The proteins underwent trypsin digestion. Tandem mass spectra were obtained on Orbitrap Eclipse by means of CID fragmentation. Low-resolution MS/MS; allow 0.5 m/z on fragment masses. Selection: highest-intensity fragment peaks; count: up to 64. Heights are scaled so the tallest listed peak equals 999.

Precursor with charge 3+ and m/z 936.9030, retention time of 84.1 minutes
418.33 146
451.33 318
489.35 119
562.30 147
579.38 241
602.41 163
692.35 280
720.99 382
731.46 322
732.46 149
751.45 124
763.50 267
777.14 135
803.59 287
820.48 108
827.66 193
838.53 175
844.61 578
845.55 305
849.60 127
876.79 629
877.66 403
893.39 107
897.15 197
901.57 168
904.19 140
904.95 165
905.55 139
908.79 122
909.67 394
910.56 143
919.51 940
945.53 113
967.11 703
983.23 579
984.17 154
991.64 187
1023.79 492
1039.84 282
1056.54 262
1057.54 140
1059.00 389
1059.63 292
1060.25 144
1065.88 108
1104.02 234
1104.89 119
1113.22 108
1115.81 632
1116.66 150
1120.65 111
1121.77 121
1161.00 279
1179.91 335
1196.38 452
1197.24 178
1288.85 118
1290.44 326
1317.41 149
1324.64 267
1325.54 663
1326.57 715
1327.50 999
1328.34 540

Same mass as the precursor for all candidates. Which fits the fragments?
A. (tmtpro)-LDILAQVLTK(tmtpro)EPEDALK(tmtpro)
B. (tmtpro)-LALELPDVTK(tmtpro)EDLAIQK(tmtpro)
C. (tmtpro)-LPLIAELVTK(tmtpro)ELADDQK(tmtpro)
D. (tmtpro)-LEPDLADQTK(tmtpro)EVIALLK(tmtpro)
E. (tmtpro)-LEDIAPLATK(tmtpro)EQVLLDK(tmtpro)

B, i.e. (tmtpro)-LALELPDVTK(tmtpro)EDLAIQK(tmtpro). Compare the matched b and y ions: 7 for A, 26 for B, 9 for C, 5 for D and 8 for E.

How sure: secure, 99%
Marked peaks: 451.33 is y1+ +K(tmtpro) | 579.38 is y2+ +Q | 692.35 is y3+ +I | 763.50 is y4+ +A | 876.79 is y5+ +L | 991.64 is y6+ +D | 1120.65 is y7+ +E | 777.14 is y8++ +K(tmtpro) | 827.66 is y9++ +T | 983.23 is y12++ +PDV | 1039.84 is y13++ +L | 1104.02 is y14++ +E | 1161.00 is y15++ +L | 1196.38 is y16++ +A | 418.33 is b1+ +(tmtpro)-L | 489.35 is b2+ +A | 602.41 is b3+ +L | 731.46 is b4+ +E | 844.61 is b5+ +L | 1056.54 is b7+ +PD | 909.67 is b11++ | 967.11 is b12++ +D | 1023.79 is b13++ +L | 1059.00 is b14++ +A | 1115.81 is b15++ +I | 1179.91 is b16++ +Q | 562.30 is y2-NH3+ | 732.46 is b4+ 13C | 845.55 is b5+ 13C | 877.66 is y5+ 13C | 1057.54 is b7+ 13C